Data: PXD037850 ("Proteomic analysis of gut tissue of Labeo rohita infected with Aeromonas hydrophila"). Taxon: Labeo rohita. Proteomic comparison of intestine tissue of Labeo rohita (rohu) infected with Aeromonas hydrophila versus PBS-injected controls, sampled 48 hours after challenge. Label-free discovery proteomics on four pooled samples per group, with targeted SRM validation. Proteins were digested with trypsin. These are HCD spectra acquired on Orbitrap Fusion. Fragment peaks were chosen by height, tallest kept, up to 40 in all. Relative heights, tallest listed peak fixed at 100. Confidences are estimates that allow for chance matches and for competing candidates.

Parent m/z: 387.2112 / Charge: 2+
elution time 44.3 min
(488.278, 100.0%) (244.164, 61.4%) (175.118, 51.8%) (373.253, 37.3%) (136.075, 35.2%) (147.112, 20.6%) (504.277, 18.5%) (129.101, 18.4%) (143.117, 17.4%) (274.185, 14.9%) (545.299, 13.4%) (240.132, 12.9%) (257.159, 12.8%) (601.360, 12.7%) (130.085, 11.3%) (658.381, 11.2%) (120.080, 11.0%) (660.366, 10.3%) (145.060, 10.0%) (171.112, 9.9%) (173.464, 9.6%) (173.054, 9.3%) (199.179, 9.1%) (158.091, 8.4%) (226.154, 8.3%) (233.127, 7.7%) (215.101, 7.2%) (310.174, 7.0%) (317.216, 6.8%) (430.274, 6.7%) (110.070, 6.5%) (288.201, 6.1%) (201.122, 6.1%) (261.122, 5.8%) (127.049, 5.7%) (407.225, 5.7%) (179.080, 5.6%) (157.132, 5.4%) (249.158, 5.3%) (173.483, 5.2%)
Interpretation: DGLDVVR
Certainty: very strong
Alternative assignments: none found
Monoisotopic mass: 772.4079 Da; Mass error: -0.1 ppm; Bonds covered: 6 of 6; Measured neutral mass: 772.408 Da; Residues whose order the peaks leave open: none
Matched peaks:
143.117	int GL-CO
145.060	a_2
158.091	y_1-NH3
171.112	int GL
173.054	b_2
175.118	y_1
215.101	int DV
257.159	y_2-NH3
274.185	y_2
373.253	y_3
488.278	y_4
601.360	y_5
658.381	y_6